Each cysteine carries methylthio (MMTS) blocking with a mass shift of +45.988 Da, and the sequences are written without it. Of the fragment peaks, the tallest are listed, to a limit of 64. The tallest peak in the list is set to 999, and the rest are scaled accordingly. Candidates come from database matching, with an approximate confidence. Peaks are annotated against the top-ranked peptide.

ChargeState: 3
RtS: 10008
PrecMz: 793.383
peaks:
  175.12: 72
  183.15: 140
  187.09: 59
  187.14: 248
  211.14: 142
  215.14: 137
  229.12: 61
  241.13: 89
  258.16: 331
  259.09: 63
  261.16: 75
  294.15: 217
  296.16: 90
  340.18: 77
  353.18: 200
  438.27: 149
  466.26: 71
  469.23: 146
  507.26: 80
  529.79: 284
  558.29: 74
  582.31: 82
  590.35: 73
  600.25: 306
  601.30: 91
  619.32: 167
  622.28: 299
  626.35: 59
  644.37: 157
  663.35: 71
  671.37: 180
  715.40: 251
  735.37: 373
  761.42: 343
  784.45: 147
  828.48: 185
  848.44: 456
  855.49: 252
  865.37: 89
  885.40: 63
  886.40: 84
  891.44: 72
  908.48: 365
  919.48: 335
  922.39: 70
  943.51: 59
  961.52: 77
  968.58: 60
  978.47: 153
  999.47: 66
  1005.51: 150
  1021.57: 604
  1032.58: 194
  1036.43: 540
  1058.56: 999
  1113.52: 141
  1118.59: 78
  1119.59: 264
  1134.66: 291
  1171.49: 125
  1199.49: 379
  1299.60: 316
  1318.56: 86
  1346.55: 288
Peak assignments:
294.15	y2
507.26	y4
558.29	y5-CH4SO
600.25	b10++
601.30	b5-H2O
619.32	b5
622.28	y5
663.35	y11-NH3++
671.37	y6-CH4SO
735.37	y6
784.45	y7-CH4SO
848.44	y7
855.49	y8-CH4SO
865.37	b7
919.48	y8
922.39	b8
1032.58	y9
1036.43	b9
1171.49	a10
1199.49	b10
1318.56	a11
1346.55	b11
Top candidate: RVEFSPCGNYFLAILDNVM(ox)K
Estimated probability: 99%
Not ruled out: none
Molecular formula: C106H164N26O30S3 | Bonds covered: 12 of 19 | Species: Saccharomyces cerevisiae | Residues whose order the peaks leave open: R1-S5, P6-C7, N17-V18, M19-K20

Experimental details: The sample was prepared from Saccharomyces cerevisiae. Conditions of this sample: material: whole cell lysate, affinity pulldown eluate; medium: YPD; time: mid-exponential phase. Cleavage enzyme: trypsin. The instrument used was Q Exactive.